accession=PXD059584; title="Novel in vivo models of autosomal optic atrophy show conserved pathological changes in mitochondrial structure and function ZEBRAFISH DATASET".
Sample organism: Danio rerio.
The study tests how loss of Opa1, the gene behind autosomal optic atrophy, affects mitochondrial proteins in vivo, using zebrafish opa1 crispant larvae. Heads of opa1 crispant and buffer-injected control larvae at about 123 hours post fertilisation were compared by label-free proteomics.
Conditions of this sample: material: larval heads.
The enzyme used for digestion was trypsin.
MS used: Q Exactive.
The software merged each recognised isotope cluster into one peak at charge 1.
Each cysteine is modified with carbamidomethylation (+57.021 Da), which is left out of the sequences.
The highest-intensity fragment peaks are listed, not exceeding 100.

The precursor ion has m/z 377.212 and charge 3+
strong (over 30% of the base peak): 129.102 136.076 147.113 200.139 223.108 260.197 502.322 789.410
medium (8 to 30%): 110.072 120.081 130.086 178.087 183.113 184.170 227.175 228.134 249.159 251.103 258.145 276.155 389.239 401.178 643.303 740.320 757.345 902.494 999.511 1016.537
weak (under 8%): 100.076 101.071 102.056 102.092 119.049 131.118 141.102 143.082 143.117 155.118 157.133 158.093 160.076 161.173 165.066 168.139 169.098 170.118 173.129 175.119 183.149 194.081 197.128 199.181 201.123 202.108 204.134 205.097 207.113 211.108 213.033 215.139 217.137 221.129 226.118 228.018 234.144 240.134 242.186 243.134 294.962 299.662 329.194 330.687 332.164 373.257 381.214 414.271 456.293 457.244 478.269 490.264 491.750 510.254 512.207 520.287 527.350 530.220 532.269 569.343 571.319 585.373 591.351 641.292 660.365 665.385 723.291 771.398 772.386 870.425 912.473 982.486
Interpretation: LNIEERDIK (99%)
Modified residues: none
Molecular formula: C48H84N14O17
Monoisotopic mass: 1128.6139 Da
Explained intensity: 40%
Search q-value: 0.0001
Precursor neutral mass: 1128.614 Da
Peak labels: {"imm(E)": 102.06, "y1-H2O": 129.10, "y1-NH3": 130.09, "y1": 147.11, "a2": 200.14, "b2-NH3": 211.11, "b2": 228.13, "y2-H2O": 242.19, "y2": 260.20, "y5(2+)": 330.69, "internal ERD": 401.18, "internal EERD": 530.22, "y5": 660.37, "y6-H2O": 771.40, "y6-NH3": 772.39, "y6": 789.41, "b7": 870.43, "y7": 902.49, "y8-NH3": 999.51, "y8": 1016.54}